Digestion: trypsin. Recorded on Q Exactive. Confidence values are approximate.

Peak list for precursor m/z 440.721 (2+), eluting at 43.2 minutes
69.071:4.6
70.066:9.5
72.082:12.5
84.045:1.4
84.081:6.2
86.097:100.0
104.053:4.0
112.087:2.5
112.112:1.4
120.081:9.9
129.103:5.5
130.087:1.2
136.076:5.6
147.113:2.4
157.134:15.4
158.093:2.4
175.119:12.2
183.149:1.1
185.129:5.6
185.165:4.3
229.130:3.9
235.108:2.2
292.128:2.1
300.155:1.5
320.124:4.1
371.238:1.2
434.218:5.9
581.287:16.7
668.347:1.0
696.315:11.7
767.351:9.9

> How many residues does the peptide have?
It has 8 residues.

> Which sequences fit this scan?
IADFGMAR [very strong, 99%]

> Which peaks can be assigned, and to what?
y1 at 175.12, y4 at 434.22, y5 at 581.29, y6 at 696.32, y7 at 767.35, b2 at 185.13, b3 at 300.16, y1-NH3 at 158.09, y2-NH3 at 229.13, a2 at 157.13, DFG internal at 320.12, immonium L/I at 86.10, immonium M at 104.05, immonium R-NH3 at 112.09, immonium F at 120.08

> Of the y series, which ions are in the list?
y1, y4, y5, y6 and y7.

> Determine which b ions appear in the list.
b2 and b3.

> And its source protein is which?
Putative cysteine-rich receptor-like protein kinase 30 (CRK30, Q9LDT0), residues 490 to 497; it is shared, with other genes numbering 59.